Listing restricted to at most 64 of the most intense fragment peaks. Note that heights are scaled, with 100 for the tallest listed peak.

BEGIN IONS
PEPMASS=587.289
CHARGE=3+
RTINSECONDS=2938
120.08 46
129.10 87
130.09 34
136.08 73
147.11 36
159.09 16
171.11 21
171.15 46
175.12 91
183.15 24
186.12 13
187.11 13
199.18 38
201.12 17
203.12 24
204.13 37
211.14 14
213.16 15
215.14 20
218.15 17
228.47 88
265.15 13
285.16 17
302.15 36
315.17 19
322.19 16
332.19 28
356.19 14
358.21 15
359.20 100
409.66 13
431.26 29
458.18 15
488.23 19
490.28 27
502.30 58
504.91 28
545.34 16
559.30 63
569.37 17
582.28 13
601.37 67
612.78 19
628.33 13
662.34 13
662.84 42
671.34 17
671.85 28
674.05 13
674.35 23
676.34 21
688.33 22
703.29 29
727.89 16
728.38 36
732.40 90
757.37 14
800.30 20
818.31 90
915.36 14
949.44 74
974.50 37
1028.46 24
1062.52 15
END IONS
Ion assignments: y1-H2O+ (129.10), y1-NH3+ (130.09), y1+ (147.11), y2-NH3+ (201.12), y2+ (218.15), int(AVN) (285.16), int(MVA) (302.15), y3-NH3+ (315.17), y3+ (332.19), int(AVNA) (356.19), b7++ (409.66), y4+ (431.26), b8++ (458.18), y5+ (502.30), y6+ (601.37), b6+ (703.29), y7+ (732.40), b7-H2O+ (800.30), b7+ (818.31), b8+ (915.36), b9+ (1028.46)
Candidates, best first: {"SKNEEDDPIMVAVNAK": "99%"}
Modifications: none; Calculated mass: 1758.8458 Da; Intensity explained: 36%; Bond coverage: 10 of 15; Source protein: Centrosomal protein of 290 kDa (CEP290, O15078); Residues: 294-309; Stretches of unproven order: S1-D6

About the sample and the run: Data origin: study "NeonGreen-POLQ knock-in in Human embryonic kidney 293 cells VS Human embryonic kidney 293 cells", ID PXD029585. Sampled organism(s): Homo sapiens. Recorded for this sample: strain: HEK-293T; material: nuclear extract; extract: mNeonGreen-Trap immunoprecipitation. The sample was digested using trypsin. Mass spectrometer Orbitrap Exploris 480, fragmentation HCD.